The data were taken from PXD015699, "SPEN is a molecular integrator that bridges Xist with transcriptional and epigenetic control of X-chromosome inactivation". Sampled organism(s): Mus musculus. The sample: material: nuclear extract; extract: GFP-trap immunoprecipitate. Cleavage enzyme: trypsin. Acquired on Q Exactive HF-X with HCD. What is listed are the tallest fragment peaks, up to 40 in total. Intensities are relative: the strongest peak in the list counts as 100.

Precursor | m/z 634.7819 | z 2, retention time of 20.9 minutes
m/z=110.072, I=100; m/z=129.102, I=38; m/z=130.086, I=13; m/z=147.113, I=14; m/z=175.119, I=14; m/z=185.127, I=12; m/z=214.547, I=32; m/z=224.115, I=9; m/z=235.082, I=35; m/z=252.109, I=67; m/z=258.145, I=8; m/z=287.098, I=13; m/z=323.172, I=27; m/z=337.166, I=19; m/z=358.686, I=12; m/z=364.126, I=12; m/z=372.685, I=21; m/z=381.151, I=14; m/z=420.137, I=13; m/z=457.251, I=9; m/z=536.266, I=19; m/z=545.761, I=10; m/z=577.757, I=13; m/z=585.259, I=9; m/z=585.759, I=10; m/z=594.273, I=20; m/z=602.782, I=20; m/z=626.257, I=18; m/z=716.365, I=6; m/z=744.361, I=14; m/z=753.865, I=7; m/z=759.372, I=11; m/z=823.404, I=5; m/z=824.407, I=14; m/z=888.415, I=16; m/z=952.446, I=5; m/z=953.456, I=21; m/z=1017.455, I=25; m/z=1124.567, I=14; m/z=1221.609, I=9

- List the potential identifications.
  NHEEEM[+15.9949]NALR[+10.0083] - very high

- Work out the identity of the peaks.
  110.072 → imm(H)
185.127 → y1
224.115 → a2
235.082 → b2-17
252.109 → b2
364.126 → b3-17
381.151 → b3
545.761 → y9-64^2+
577.757 → y9^2+
602.782 → precursor-64^2+
759.372 → y6
888.415 → y7
953.456 → y8-64
1017.455 → y8

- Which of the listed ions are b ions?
  b2 and b3.

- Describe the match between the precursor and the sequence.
  The calculated value is m/z 634.7818, and the resulting error is +0.1 ppm.

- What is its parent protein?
  Keratin, type I cytoskeletal 17 (Krt17, Q9QWL7), residues 221 to 230 (shared; other genes: 3).

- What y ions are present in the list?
  y1, y6, y7, y8 and y9.